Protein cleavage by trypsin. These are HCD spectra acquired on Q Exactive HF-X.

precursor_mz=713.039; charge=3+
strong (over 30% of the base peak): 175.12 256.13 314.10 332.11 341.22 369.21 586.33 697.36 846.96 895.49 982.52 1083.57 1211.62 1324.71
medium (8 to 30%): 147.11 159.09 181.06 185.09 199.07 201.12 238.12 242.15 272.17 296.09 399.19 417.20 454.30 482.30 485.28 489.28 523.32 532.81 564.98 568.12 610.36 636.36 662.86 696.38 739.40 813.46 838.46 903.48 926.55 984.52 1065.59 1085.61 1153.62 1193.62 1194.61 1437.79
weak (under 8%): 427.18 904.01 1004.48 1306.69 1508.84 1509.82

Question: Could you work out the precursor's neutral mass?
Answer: It is 2136.095 Da, since (m/z − 1.00728) × 3 gives that value.

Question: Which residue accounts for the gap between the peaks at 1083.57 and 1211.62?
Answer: A gap of 128.05 fits glutamine (Q), residue mass 128.06.

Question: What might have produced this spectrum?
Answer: ESDLPSAILQTSGVSEFTKK (prob. 99%)

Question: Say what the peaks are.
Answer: 147.11: y1; 185.09: internal PS; 199.07: b2-H2O; 238.12: internal PSA-H2O; 242.15: internal LQ; 256.13: internal PSA; 314.10: b3-H2O; 332.11: b3; 369.21: internal LPSA; 427.18: b4-H2O; 482.30: internal PSAIL; 523.32: y4; 610.36: internal PSAILQ; 662.86: y12++; 739.40: y6; 846.96: y16++; 895.49: y8; 982.52: y9; 1083.57: y10; 1193.62: y11-H2O; 1194.61: y11-NH3; 1211.62: y11; 1306.69: y12-H2O; 1324.71: y12; 1437.79: y13; 1508.84: y14

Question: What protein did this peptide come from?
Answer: Cell division cycle 5-like protein (Cdc5l, Q6A068), residues 272 to 291 (shared; other genes: 1).

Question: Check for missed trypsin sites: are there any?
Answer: The missed-cleavage count is 1, with no cut after K19.

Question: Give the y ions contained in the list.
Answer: y1, y4, y6, y8, y9, y10, y11, y12, y13, y14 and y16.

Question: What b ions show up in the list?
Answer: b3.